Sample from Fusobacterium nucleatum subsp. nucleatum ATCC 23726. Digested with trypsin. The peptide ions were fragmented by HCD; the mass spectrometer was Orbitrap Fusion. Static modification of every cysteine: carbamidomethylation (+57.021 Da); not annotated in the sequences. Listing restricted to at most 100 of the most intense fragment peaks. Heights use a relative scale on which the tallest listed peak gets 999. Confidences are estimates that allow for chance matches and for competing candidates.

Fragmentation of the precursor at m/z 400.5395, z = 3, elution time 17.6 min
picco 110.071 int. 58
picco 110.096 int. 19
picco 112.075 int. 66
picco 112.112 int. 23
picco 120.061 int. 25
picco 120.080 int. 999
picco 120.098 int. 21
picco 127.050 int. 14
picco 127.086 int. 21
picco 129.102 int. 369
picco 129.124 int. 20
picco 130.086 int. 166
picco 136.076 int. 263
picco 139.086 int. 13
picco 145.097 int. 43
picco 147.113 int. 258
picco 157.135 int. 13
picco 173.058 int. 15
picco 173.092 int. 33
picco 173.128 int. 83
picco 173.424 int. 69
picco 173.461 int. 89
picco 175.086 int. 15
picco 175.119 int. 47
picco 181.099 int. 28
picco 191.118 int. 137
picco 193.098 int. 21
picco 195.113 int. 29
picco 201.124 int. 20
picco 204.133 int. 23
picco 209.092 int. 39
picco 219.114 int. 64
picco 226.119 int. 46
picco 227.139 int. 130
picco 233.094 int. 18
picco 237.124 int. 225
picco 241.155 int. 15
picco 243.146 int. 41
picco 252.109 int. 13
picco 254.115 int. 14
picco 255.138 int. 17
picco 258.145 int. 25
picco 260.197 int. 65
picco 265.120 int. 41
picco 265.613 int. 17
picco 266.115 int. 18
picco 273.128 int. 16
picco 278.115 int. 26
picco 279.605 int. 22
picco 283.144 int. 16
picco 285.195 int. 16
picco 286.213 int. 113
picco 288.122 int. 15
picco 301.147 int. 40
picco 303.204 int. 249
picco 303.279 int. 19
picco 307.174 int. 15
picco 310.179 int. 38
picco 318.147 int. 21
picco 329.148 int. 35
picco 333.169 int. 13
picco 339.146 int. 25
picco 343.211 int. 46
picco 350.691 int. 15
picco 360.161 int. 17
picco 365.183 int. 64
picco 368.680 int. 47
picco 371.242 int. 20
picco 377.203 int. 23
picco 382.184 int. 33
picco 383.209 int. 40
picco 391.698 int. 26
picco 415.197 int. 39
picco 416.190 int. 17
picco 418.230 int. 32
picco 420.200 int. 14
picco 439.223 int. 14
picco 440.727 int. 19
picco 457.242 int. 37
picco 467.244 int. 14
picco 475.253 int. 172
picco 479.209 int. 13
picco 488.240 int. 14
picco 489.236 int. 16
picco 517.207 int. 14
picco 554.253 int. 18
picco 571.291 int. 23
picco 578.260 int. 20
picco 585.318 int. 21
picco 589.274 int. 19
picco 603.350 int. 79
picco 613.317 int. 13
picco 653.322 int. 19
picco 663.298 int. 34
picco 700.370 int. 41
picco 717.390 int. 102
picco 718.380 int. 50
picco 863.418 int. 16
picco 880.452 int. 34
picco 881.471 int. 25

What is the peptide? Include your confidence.
FATYNKGDK[Formyl]K [strong, 90%]

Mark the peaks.
120.080	imm(F)
129.102	y1-H2O
130.086	y1-NH3
136.076	imm(Y)
145.097	int. AT-CO
147.113	y1
173.058	int. GD
173.092	int. AT
191.118	a2
219.114	b2
237.124	int. TY-CO
243.146	int. NK
265.120	int. TY
278.115	int. YN
285.195	y2-H2O
303.204	y2
329.148	int. GDK[Formyl]
350.691	y6-NH3^2+
391.698	b7^2+
415.197	int. NKGD
418.230	y3
440.727	y7^2+
457.242	y4-H2O
475.253	y4
603.350	y5
700.370	y6-NH3
717.390	y6
863.418	y7-NH3
880.452	y7

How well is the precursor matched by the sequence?
The expected m/z is 400.5400, making the error -1.3 ppm.

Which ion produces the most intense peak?
The m/z 120.080 peak is imm(F), meaning the immonium ion of phenylalanine.